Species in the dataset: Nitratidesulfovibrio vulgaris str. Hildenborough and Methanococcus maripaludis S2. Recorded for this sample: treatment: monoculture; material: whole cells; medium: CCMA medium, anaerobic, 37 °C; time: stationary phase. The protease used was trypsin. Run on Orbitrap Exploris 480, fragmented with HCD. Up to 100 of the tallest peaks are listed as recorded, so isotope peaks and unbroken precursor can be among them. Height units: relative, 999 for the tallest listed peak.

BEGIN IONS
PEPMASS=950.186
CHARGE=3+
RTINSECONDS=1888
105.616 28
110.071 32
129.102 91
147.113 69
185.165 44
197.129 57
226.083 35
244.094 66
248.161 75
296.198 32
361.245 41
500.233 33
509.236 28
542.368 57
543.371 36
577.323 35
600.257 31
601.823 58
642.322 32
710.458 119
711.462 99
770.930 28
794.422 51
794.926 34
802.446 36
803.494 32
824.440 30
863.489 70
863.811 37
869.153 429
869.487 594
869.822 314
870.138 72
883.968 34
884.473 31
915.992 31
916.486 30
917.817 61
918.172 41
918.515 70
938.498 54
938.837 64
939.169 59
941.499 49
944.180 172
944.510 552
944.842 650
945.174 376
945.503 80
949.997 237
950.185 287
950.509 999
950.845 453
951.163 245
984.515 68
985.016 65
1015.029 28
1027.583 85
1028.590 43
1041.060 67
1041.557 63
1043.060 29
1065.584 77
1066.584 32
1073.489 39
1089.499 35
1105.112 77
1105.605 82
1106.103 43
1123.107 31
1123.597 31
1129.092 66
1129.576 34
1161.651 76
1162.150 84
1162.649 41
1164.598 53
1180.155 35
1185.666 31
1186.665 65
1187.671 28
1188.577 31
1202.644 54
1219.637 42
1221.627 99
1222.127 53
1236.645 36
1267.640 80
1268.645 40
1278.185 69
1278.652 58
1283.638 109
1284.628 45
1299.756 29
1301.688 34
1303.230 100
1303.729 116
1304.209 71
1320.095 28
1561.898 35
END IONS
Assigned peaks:
110.071	immonium H
129.102	y1-H2O
147.113	y1
226.083	b2-H2O
244.094	b2
248.161	y2
361.245	y3
509.236	b5-H2O
577.323	y5
601.823	y10++
794.422	y14++
794.926	y14++ iso1
803.494	y7
863.489	b8-H2O
869.153	y23+++
869.487	y23+++ iso1
869.822	y23+++ iso2
883.968	b16-NH3++
884.473	b16-NH3++ iso1
915.992	y16++
916.486	y16++ iso1
944.180	p-H2O+++
944.510	p-NH3+++
944.842	p-NH3+++ iso1
945.174	p-NH3+++ iso2
945.503	p-NH3+++ iso3
950.185	p+++
984.515	y17++
985.016	y17++ iso1
1015.029	b18-NH3++
1041.060	y18++
1041.557	y18++ iso1
1065.584	y9
1066.584	y9 iso1
1105.112	y19++
1105.605	y19++ iso1
1106.103	y19++ iso2
1161.651	y20++
1162.150	y20++ iso1
1162.649	y20++ iso2
1202.644	y10
1303.230	y23++
1303.729	y23++ iso1
Proposed peptides:
1. QDPSVIKLHKDSINAHFDILSELTK (prob. 99%)
Formula: C127H206N34O40
Matched intensity: 54%
Backbone bonds with an ion: 14 of 24
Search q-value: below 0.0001
Protein: DUF2193 domain-containing protein (MMP0961, Q6LYM9)
Location: 52-76
Measured neutral mass: 2847.536 Da